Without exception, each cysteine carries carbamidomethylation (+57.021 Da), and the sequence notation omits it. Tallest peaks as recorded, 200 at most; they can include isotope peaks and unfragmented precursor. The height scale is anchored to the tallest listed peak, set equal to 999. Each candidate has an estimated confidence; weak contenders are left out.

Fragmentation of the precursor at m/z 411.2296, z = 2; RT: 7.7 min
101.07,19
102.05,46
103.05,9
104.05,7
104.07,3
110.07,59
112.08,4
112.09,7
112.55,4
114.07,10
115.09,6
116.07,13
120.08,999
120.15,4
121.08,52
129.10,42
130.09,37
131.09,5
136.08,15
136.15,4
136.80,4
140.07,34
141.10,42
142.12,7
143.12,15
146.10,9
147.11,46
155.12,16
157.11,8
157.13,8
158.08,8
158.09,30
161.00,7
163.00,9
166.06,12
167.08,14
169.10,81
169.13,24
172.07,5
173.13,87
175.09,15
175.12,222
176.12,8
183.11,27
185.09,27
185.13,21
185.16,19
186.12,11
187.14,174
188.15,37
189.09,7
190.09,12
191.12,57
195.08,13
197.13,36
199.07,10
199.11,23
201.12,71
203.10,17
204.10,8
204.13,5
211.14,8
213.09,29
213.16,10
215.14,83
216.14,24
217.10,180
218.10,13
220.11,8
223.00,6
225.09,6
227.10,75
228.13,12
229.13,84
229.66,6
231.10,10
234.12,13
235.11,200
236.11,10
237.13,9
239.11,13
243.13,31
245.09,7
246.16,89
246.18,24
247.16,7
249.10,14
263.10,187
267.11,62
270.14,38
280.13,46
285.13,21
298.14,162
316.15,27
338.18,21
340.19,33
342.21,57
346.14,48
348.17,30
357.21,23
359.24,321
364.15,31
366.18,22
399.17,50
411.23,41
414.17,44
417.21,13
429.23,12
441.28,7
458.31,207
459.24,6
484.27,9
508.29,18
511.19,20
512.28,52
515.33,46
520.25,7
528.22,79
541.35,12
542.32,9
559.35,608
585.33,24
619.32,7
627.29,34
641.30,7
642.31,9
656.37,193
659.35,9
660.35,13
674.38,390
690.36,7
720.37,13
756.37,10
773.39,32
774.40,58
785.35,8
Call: FDTVIAR
Confidence in the match: very high
Other candidates: none in contention
Modified residues: none | Calculated mass: 820.4443 Da | Mass error: +0.4 ppm | Share of listed intensity explained: 63% | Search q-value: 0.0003 | Observed mass: 820.445 Da | Residues whose order the peaks leave open: none
Peak labels:
ion	m/z
Imm-R-NH3	112.09
Imm-F	120.08
Imm-F isotope	121.08
y1-H2O	157.11
internal-IA-CO	157.13
y1-NH3	158.09
internal-TV-CO	173.13
y1	175.12
y1 isotope	176.12
internal-TV-H2O	183.11
internal-IA	185.13
internal-VI-CO	185.16
internal-TV	201.12
internal-VI	213.16
y2-NH3	229.13
y4^2+	229.66
a2	235.11
a2 isotope	236.11
b2-H2O	245.09
y2	246.16
y2 isotope	247.16
b2	263.10
internal-DTV-H2O	298.14
internal-DTV	316.15
y3-NH3	342.21
b3-H2O	346.14
y3	359.24
b3	364.15
precursor^2+	411.23
internal-DTVI	429.23
y4-NH3	441.28
y4	458.31
y5-H2O	541.35
y5-NH3	542.32
y5	559.35
y6-H2O	656.37
y6	674.38

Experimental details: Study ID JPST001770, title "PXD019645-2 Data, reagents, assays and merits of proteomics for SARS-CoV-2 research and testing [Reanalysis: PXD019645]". enzyme=trypsin. Instrument of acquisition: Orbitrap Fusion Lumos.